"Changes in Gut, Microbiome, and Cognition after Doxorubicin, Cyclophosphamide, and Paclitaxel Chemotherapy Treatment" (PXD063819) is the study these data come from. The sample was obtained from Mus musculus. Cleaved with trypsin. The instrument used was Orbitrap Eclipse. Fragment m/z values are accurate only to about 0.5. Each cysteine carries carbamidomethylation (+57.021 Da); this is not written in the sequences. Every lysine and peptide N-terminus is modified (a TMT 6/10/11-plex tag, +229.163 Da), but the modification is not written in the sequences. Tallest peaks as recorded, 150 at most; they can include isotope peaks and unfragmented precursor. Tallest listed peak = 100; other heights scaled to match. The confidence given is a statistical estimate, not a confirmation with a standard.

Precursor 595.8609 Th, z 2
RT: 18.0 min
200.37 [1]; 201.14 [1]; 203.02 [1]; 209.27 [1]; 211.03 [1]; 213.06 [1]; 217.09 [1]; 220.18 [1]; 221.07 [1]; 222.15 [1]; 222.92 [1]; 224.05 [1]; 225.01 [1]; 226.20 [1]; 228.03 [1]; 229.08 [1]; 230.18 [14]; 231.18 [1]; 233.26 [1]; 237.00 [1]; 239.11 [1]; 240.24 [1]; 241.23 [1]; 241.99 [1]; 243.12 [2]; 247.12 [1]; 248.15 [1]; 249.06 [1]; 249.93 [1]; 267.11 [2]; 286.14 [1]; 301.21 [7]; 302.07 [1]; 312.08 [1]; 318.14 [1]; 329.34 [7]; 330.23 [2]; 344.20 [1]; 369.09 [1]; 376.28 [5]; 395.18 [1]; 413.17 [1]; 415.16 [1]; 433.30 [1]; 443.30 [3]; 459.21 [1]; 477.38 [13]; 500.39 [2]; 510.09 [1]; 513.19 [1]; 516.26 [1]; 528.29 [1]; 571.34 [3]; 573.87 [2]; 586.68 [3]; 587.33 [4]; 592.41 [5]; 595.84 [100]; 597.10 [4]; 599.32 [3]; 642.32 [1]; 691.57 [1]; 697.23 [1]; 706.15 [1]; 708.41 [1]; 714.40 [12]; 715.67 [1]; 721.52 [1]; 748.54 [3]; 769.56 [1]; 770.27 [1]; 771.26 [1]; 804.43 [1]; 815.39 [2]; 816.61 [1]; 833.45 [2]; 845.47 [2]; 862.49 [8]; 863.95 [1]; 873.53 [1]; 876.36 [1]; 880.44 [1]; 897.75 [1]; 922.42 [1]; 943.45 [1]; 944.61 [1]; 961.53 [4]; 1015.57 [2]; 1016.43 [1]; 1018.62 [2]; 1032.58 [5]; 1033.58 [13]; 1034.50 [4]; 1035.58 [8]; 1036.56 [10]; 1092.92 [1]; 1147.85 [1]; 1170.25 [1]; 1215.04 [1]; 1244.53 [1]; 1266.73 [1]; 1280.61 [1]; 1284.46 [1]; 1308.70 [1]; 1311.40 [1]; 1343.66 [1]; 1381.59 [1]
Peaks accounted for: y(1)+ +K at 376.28; y(2)+ +T at 477.38; y(3)+ +D at 592.41; y(4)+ +V at 691.57; y(5)+ +G at 748.54; y(6)+ +N at 862.49; b(1)+ +V at 329.34; b(2)+ +N at 443.30; b(3)+ +G at 500.39; b(4)+ +V at 599.32; b(5)+ +D at 714.40; b(6)+ +T at 815.39; y(6)-NH3+ at 845.47; a(1)+ at 301.21; prec-H2O++ at 586.68
Plausible peptides:
  VNGVDTK, 99%
Mods: only the fixed ones; Chemical formula: C46[13C]8H93N11[15N]2O16; Monoisotopic mass: 1189.7072 Da; Matched intensity: 26%; Bond coverage: 6 of 6; From protein: Mucin-2 (Fcgbp, E9Q9C6); Protein positions: 915-921